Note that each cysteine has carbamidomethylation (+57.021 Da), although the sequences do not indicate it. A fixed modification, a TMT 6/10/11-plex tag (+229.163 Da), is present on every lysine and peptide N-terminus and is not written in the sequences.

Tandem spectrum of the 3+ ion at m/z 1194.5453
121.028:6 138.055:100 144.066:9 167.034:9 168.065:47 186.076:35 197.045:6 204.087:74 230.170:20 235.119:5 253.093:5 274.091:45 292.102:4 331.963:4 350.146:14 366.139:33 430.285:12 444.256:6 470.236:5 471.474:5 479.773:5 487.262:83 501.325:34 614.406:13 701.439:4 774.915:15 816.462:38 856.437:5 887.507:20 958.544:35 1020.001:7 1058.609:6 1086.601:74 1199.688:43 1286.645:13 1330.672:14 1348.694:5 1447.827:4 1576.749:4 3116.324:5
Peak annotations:
* 487.262 = y5
* 430.285 = b2
* 501.325 = b3
* 614.406 = b4
* 701.439 = b5
* 816.462 = b6
* 887.507 = b7
* 958.544 = b8
* 1086.601 = b9
* 1199.688 = b10
* 774.915 = b13^2
* 856.437 = b14^2
* 470.236 = y5-NH3
* 1330.672 = y14-H3PO4
* 1058.609 = a9
* 235.119 = internal-PH
* 253.093 = internal-HD
* 350.146 = internal-PHD
* 230.170 = whole tag
Leading candidate: TVAISDAAQLPHDYCTT[Phospho]PGGTLFSTT[Phospho]PGGTR - very weak, 30%; or TVAISDAAQLPHDYCTT[Phospho]PGGTLFS[Phospho]TTPGGTR - very weak, 15%; or TVAISDAAQLPHDYCTT[Phospho]PGGT[Phospho]LFSTTPGGTR - very weak, 10%; or TVAISDAAQLPHDYCTT[Phospho]PGGTLFST[Phospho]TPGGTR - very weak, 5%

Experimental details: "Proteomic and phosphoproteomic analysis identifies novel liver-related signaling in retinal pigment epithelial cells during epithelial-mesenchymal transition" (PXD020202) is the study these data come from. The sample originates from Homo sapiens. The sample: strain: hiPSC-derived retinal pigment epithelium (from IMR-90 fibroblast iPSCs); material: cells. Digestion of the proteins employed trypsin. Instrument = Q Exactive. Fragment peaks have been charge-reduced to 1+ wherever their charge could be determined.